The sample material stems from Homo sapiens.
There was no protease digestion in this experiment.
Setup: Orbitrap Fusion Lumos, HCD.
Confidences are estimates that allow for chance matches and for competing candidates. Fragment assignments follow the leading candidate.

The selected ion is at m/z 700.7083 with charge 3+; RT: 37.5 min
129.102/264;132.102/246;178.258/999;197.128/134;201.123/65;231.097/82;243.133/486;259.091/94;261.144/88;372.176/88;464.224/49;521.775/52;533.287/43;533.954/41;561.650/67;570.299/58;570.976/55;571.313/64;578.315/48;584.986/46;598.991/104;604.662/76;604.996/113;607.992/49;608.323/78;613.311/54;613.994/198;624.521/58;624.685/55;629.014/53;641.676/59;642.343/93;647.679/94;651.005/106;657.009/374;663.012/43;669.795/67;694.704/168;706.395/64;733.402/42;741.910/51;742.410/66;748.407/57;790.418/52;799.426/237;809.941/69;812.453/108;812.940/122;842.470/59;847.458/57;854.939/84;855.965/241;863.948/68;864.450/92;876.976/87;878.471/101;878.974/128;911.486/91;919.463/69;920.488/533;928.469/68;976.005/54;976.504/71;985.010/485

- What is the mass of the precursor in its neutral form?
  2099.103 Da, from (m/z − 1.00728) × 3.

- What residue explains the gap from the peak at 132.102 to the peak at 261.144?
  The step is 129.042; glutamate (E) has residue mass 129.043 and matches it.

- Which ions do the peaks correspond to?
  y(1) +I 132.10; y(2) +E 261.14; y(13)^2 809.94; y(14)^2 +H 878.47; b(8)^2 521.78; b(9)^2 +L 578.32; b(10)^2 +Q 642.34; b(11)^2 +K 706.40; b(12)^2 +A 741.91; b(13)^2 +D 799.43; b(14)^2 +I 855.97; b(15)^2 +E 920.49; b(16)^2 +E 985.01; y(2)-H2O 243.13; y(3)-H2O 372.18; y(8)-NH3 928.47; b(4)-H2O 464.22; b(12)-NH3^2 733.40; b(13)-H2O^2 790.42; b(14)-NH3^2 847.46; b(15)-H2O^2 911.49; b(16)-H2O^2 976.01; b(16)-NH3^2 976.50; precursor-H2O^3 694.70; int EE-CO 231.10; int EE 259.09; b(12)^2+i 742.41; y(14)^2+i 878.97

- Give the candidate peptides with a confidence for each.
  TDKHFREKLQKADIEEI
Confidence in the match: 99%
Other possibilities: nothing close

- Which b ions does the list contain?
  b8, b9, b10, b11, b12, b13, b14, b15 and b16.